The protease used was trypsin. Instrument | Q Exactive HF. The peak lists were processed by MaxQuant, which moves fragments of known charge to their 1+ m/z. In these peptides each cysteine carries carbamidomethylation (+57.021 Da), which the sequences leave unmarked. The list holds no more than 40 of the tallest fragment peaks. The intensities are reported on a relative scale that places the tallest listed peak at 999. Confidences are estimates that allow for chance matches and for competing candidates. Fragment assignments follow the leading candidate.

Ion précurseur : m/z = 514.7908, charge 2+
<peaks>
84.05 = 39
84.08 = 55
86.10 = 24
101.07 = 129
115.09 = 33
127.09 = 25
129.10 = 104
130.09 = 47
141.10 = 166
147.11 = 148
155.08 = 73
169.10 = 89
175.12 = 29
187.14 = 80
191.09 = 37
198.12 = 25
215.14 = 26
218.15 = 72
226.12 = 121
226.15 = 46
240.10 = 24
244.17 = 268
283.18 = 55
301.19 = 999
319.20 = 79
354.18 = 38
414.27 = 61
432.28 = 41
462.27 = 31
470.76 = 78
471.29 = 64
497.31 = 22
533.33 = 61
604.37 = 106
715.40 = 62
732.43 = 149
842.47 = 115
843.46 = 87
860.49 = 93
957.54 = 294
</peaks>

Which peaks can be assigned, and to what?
{"immonium Q-NH3": 84.05, "immonium K-NH3": 84.08, "immonium L/I": 86.10, "immonium Q": 101.07, "y1-H2O+": 129.10, "y1-NH3+": 130.09, "a2+": 141.10, "y1+": 147.11, "b2+": 169.10, "internal-TL-CO": 187.14, "internal-PQ-CO": 198.12, "internal-TL": 215.14, "y2+": 218.15, "internal-PQ": 226.12, "y3-H2O+": 301.19, "y3+": 319.20, "internal-PQQ": 354.18, "y4-H2O+": 414.27, "y4+": 432.28, "y9-NH3++": 470.76, "y5+": 533.33, "y6+": 604.37, "y7-NH3+": 715.40, "y7+": 732.43, "y8-H2O+": 842.47, "y8-NH3+": 843.46, "y8+": 860.49, "y9+": 957.54}

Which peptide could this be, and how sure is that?
APQQATLTAK - near certain

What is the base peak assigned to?
The peak at m/z 301.19 is y3-H2O+: the last 3 residues (TAK), charge 1+ after loss of water.

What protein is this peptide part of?
Uncharacterized protein (SRIMR7_17655, A0ABY3Z396), residues 41 to 50.